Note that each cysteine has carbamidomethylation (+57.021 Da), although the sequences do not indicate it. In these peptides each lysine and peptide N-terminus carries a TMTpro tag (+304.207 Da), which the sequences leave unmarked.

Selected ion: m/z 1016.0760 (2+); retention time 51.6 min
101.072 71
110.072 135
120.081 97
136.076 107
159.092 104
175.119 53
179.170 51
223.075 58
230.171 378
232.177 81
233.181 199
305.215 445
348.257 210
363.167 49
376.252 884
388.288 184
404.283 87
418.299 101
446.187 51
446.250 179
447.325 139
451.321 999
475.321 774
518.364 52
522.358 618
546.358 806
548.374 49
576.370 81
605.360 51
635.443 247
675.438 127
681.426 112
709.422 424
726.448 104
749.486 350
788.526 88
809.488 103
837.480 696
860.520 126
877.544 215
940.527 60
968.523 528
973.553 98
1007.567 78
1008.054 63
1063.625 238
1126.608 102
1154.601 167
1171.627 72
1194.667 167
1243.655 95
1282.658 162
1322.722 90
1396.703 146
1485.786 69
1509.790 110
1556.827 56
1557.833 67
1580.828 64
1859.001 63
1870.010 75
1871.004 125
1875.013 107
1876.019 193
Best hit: AVAYQMWQNLAK 0.99
Formula: C81[13C]14H149N19[15N]4O23S | Intensity explained: 76% | Bonds covered: 11 of 11 | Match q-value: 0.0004 | Protein: Marginal zone B- and B1-cell-specific protein (MZB1, Q8WU39) | Precursor neutral mass: 2030.137 Da | Residues the ladder does not order: none
Peak labels: 101.07 [imm(Q)] | 136.08 [imm(Y)] | 159.09 [imm(W)] | 305.22 [cleaved tag] | 348.26 [a1] | 363.17 [int. AYQ] | 376.25 [b1] | 446.19 [int. QMW] | 447.33 [a2] | 451.32 [y1] | 475.32 [b2] | 518.36 [a3] | 522.36 [y2] | 546.36 [b3] | 635.44 [y3] | 681.43 [a4] | 709.42 [b4] | 749.49 [y4] | 809.49 [a5] | 837.48 [b5] | 860.52 [y5-17] | 877.54 [y5] | 940.53 [a6] | 968.52 [b6] | 1007.57 [precursor-17^2+] | 1063.63 [y6] | 1126.61 [a7] | 1154.60 [b7] | 1194.67 [y7] | 1282.66 [b8] | 1322.72 [y8] | 1396.70 [b9] | 1485.79 [y9] | 1509.79 [b10] | 1556.83 [y10] | 1557.83 [y10 iso1] | 1580.83 [b11]

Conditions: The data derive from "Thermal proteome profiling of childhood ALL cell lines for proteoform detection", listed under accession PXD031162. The origin of the sample is Homo sapiens. Recorded for this sample: material: cells; health: childhood B cell precursor acute lymphoblastic leukemia; extract: soluble protein after heat treatment; fraction: 56. Digestion protease: trypsin. Mass spectrometer: Q Exactive HF. Fragmentation method: HCD.